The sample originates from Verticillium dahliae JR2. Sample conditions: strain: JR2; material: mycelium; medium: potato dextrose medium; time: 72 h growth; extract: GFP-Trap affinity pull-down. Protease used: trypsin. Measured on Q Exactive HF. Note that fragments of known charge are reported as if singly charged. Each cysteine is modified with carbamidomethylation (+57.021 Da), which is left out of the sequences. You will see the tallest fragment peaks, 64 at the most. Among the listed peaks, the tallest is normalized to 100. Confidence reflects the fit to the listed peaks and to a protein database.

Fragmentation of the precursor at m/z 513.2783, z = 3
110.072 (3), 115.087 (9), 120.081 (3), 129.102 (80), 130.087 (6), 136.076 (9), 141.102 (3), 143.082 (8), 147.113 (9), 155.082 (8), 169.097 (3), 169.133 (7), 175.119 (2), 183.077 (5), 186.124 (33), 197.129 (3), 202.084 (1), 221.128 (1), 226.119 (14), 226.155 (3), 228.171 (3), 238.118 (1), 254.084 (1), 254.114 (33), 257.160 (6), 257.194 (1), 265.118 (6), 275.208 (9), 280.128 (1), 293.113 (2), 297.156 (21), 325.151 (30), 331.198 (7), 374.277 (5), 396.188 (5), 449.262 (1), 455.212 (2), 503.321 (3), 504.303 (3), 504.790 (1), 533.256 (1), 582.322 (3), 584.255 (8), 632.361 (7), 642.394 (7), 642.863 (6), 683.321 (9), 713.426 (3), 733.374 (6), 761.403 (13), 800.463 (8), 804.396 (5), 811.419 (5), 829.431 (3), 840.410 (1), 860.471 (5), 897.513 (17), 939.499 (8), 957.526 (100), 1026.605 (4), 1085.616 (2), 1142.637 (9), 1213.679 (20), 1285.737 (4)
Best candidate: (pyro)-QAAAAGKPVEEEVKK [0.99]
Mods: cyclisation to pyroglutamate on the N-terminus | Precursor mass error: -1.1 ppm | Share of listed intensity explained: 79% | Cleavages seen: 13 of 14 | Order not shown by the fragments: Q1-A2
Explained peaks: 115.087 is internal AA-CO, 129.102 is y1-H2O, 130.087 is y1-NH3, 143.082 is internal AA, 147.113 is y1, 155.082 is a2, 169.133 is internal PV-CO, 183.077 is b2, 186.124 is internal GK, 197.129 is internal PV, 226.119 is a3, 226.155 is internal KP, 228.171 is internal VK, 254.114 is b3, 257.160 is internal AGK, 275.208 is y2, 297.156 is a4, 325.151 is b4, 374.277 is y3, 396.188 is b5, 455.212 is internal PVEE, 503.321 is y4, 584.255 is internal PVEEE, 632.361 is y5, 642.863 is y12^2, 683.321 is internal PVEEEV, 761.403 is y6, 860.471 is y7, 957.526 is y8, 1085.616 is y9, 1142.637 is y10, 1213.679 is y11